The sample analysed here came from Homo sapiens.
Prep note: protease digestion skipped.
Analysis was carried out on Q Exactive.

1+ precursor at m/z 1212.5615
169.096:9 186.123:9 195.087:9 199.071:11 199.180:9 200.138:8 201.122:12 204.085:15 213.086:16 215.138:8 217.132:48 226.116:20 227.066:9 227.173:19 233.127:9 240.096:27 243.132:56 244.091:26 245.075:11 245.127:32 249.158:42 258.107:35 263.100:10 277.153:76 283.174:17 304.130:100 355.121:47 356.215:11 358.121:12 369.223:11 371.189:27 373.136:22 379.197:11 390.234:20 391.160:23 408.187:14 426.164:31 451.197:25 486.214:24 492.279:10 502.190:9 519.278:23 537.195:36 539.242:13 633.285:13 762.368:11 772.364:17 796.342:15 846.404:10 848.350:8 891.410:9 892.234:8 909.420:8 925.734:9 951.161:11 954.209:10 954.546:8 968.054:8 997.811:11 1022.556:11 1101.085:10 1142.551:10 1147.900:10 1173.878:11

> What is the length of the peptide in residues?
It has 10 residues.

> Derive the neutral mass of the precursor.
1211.554 Da, obtained as 1 × (m/z − 1.00728).

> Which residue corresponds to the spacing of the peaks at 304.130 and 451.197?
For a gap of 147.067, the match is phenylalanine (F), with residue mass 147.068.

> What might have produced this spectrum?
YLLEQDFPGM 99%

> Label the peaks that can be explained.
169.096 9 none
186.123 9 none
195.087 9 none
199.071 11 none
199.180 9 none
200.138 8 none
201.122 12 none
204.085 15 none
213.086 16 none
215.138 8 none
217.132 48 none
226.116 20 none
227.066 9 none
227.173 19 none
233.127 9 none
240.096 27 none
243.132 56 none
244.091 26 none
245.075 11 none
245.127 32 none
249.158 42 a2
258.107 35 none
263.100 10 none
277.153 76 b2
283.174 17 none
304.130 100 y3
355.121 47 int. EQD-H2O
356.215 11 int. LLE
358.121 12 none
369.223 11 none
371.189 27 int. LEQ
373.136 22 int. EQD
379.197 11 none
390.234 20 b3
391.160 23 int. QDF
408.187 14 none
426.164 31 none
451.197 25 y4
486.214 24 int. LEQD
492.279 10 none
502.190 9 none
519.278 23 b4
537.195 36 none
539.242 13 none
633.285 13 none
762.368 11 b6
772.364 17 none
796.342 15 none
846.404 10 none
848.350 8 none
891.410 9 b7-H2O
892.234 8 none
909.420 8 b7
925.734 9 none
951.161 11 none
954.209 10 none
954.546 8 none
968.054 8 none
997.811 11 none
1022.556 11 none
1101.085 10 none
1142.551 10 none
1147.900 10 none
1173.878 11 none

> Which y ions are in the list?
y3 and y4.

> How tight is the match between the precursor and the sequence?
Error +0.8 ppm vs. calculated m/z 1212.5605.

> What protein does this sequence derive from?
EH domain-containing protein 3 (EHD3, Q9NZN3), residues 77 to 86 (shared; other genes: 1).

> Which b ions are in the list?
b2, b3, b4, b6 and b7.